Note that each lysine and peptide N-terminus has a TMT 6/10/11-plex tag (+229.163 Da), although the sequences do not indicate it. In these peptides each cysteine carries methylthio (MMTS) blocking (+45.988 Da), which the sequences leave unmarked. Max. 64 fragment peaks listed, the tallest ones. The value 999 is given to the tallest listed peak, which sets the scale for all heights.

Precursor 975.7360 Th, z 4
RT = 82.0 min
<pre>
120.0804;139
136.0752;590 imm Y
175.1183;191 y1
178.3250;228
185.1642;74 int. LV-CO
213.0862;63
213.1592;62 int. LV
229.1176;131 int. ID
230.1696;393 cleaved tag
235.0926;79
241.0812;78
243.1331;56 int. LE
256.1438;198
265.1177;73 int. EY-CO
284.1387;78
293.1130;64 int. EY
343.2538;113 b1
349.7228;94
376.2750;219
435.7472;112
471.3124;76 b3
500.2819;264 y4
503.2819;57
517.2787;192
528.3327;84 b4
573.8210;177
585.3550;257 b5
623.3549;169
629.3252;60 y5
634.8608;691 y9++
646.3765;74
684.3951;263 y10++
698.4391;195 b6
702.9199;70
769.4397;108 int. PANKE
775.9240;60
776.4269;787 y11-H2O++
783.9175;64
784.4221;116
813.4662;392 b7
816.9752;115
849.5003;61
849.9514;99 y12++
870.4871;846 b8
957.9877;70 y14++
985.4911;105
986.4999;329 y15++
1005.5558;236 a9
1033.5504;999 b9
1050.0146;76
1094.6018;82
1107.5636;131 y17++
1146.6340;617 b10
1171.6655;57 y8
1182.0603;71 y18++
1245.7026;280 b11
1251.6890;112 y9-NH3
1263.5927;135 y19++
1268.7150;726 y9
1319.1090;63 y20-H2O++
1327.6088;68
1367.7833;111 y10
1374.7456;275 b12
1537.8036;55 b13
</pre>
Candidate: IGAGGIDGYLVEYCLEGSEEW[+15.9949]VPANKEPVER [70%] / none of these [30%]
Neutral mass: 3898.915 Da

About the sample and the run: The material is from Mus musculus. Sample conditions: strain: C57BL/6J; material: quadriceps muscle; extract: TiO2 phosphopeptide enrichment (acetyl-lysine flow-through); sex: female; mixed groups: young, aged, aged + Corylin, pooled reference. Proteolysis: trypsin. Measurements were performed with Orbitrap Fusion Lumos as the instrument.